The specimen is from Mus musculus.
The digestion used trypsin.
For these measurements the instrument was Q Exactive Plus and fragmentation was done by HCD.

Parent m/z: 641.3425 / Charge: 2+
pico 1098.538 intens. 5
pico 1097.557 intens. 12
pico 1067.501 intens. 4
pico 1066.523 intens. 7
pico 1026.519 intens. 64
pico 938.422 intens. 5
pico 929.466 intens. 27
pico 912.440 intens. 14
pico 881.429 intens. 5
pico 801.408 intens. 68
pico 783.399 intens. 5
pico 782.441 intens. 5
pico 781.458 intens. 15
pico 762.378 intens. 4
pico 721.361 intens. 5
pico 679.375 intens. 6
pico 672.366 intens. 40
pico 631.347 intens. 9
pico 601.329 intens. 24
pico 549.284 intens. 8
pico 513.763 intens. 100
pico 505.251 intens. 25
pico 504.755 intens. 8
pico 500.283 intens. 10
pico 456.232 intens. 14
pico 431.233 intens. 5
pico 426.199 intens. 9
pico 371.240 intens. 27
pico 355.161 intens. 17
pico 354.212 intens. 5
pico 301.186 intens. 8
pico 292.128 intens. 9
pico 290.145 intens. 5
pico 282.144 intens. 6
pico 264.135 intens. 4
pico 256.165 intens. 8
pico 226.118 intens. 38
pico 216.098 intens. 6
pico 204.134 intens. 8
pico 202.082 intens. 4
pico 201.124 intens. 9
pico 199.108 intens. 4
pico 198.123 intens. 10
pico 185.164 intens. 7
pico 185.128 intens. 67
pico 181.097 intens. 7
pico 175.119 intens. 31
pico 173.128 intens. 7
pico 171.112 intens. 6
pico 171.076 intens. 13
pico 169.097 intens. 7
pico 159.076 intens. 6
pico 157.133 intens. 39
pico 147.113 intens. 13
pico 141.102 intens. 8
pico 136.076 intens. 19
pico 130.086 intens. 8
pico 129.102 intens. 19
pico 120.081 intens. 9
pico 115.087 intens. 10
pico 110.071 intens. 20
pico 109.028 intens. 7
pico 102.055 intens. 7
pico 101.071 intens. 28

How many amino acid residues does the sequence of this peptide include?
A total of 12 residues.

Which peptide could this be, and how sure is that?
ALAPQEATEPVR
Posterior probability: 99%
Could also be: none found

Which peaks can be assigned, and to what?
101.071 = immonium Q | 102.055 = immonium E | 141.102 = AP-CO internal | 157.133 = a2 | 169.097 = AP internal | 175.119 = y1 | 185.128 = b2 | 198.123 = PQ-CO internal | 226.118 = PQ internal | 256.165 = b3 | 354.212 = y3-NH3 | 355.161 = PQE internal | 371.240 = y3 | 426.199 = APQE internal | 456.232 = y8-H2O++ | 500.283 = y4 | 504.755 = y9-H2O++ | 505.251 = y9-NH3++ | 513.763 = y9++ | 549.284 = y10++ | 601.329 = y5 | 672.366 = y6 | 783.399 = y7-H2O | 801.408 = y7 | 912.440 = y8-NH3 | 929.466 = y8 | 1026.519 = y9 | 1097.557 = y10

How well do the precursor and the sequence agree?
We calculate m/z 641.3435, so the error is -1.6 ppm.

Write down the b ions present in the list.
b2 and b3.

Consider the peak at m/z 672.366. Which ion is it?
The peak at m/z 672.366 is the ion y6, which here means the last 6 residues (ATEPVR), charge 1+.